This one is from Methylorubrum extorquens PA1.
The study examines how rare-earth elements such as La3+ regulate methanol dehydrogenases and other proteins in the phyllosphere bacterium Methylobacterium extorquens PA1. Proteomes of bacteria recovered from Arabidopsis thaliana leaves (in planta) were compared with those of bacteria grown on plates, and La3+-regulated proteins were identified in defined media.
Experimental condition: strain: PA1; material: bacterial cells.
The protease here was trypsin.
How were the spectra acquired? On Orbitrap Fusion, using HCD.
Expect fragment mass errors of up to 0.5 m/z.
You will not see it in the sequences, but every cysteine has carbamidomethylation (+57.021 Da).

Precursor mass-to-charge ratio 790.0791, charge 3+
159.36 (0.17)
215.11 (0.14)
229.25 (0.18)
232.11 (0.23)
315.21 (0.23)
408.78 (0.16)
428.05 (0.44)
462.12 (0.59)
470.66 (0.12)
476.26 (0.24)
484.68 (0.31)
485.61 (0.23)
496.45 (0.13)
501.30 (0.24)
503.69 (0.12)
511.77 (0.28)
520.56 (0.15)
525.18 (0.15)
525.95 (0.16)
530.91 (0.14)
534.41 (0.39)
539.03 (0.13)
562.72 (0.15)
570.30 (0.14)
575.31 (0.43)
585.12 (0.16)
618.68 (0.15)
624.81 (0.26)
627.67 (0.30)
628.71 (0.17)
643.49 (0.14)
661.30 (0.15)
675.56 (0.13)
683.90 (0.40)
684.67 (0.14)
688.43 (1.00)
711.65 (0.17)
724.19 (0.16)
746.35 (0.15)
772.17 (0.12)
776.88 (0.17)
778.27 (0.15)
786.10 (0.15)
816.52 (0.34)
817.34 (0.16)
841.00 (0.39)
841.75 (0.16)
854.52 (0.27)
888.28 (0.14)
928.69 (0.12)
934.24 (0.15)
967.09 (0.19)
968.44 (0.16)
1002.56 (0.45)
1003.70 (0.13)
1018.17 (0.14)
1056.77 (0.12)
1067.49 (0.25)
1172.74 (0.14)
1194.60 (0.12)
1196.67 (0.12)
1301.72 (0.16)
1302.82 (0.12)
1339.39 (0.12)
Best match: ACRLPGAQNVEGLWQLLTEGR
Estimated confidence: 99%
Modified residues: only the fixed ones | Intensity explained: 56% | Cleavages seen: 11 of 20 | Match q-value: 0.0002 | Observed mass: 2367.215 Da | Order not shown by the fragments: A1-L4, P5-Q8, T18-R21
Marked peaks: 215.11 y2-NH3 or b2-NH3; 232.11 b2 or y2; 408.78 y7++; 428.05 b8++; 462.12 y4; 484.68 b9++; 501.30 b4; 534.41 b10++; 570.30 a5; 575.31 y5; 627.67 b12++; 683.90 b13++; 688.43 y6; 776.88 b14++; 816.52 y7; 817.34 y7 13C; 841.00 b15++; 854.52 b8; 968.44 b9; 1002.56 y8; 1003.70 y8 13C; 1067.49 b10; 1172.74 y10; 1196.67 b11; 1301.72 y11; 1302.82 y11 13C